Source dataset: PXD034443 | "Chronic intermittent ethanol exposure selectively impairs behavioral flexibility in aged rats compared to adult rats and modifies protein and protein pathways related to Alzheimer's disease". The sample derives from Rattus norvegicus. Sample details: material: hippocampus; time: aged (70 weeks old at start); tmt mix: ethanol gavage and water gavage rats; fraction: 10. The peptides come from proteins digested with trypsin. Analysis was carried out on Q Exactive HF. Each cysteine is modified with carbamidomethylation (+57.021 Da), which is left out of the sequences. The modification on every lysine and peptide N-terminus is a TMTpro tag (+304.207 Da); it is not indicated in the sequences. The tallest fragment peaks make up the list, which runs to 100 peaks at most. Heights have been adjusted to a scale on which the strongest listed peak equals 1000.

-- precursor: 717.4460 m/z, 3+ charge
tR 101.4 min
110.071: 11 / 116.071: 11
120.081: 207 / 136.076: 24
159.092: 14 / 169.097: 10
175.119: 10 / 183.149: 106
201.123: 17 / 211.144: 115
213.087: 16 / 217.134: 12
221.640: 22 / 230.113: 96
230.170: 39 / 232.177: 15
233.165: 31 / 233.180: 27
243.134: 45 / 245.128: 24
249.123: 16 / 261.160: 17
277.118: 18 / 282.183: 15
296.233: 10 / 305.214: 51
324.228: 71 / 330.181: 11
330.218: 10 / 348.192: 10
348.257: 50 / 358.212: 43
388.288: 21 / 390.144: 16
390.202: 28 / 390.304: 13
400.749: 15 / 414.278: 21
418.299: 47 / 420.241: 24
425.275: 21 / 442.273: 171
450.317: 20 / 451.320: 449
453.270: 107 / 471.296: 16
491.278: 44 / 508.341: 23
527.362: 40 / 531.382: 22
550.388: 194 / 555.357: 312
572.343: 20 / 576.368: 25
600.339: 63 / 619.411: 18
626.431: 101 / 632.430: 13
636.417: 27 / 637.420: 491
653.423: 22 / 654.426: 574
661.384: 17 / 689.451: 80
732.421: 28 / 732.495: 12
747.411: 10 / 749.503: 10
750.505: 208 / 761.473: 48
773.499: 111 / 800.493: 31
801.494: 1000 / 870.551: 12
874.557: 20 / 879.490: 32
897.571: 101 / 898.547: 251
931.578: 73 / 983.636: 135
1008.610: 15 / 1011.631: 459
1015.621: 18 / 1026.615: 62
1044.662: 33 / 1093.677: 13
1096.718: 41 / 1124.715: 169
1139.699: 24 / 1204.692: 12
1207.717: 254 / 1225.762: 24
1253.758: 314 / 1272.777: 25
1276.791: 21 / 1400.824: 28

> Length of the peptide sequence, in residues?
Residue count: 13.

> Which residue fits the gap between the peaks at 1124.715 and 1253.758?
Gap of 129.043 observed, consistent with residue mass 129.043 for glutamate (E).

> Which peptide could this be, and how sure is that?
HLVFPLLEFLSVK (99%)

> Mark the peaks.
110.071 -> Imm-H | 120.081 -> Imm-F | 183.149 -> int(PL-CO) | 201.123 -> int(LS) | 211.144 -> int(PL) | 217.134 -> int(FP-CO) | 221.640 -> b1++ | 233.165 -> int(FL-CO) | 243.134 -> int(LE) | 245.128 -> int(FP) | 249.123 -> int(EF-CO) | 261.160 -> int(FL) | 277.118 -> int(EF) | 305.214 -> tag ion | 324.228 -> int(PLL) | 330.181 -> int(FLS-H2O) | 348.192 -> int(FLS) | 358.212 -> int(FPL) | 390.202 -> int(LEF) | 414.278 -> a1+ | 442.273 -> b1+ | 451.320 -> y1+ | 453.270 -> int(PLLE) | 471.296 -> int(FPLL) | 527.362 -> a2+ | 550.388 -> y2+ | 555.357 -> b2+ | 600.339 -> int(PLLEF) | 619.411 -> y3-H2O+ | 626.431 -> a3+ | 636.417 -> b3-H2O+ | 637.420 -> y3+ | 654.426 -> b3+ | 732.495 -> y4-H2O+ | 750.505 -> y4+ | 773.499 -> a4+ | 801.494 -> b4+ | 870.551 -> a5+ | 897.571 -> y5+ | 898.547 -> b5+ | 983.636 -> a6+ | 1008.610 -> y6-H2O+ | 1011.631 -> b6+ | 1026.615 -> y6+ | 1096.718 -> a7+ | 1124.715 -> b7+ | 1139.699 -> y7+ | 1225.762 -> a8+ | 1253.758 -> b8+ | 1400.824 -> b9+

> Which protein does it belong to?
Eukaryotic translation initiation factor 3 subunit E (Eif3e, Q641X8), residues 17 to 29 (shared; other genes: 1).

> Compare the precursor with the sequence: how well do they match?
By calculation the m/z is 717.4460, which means an error of +0.1 ppm.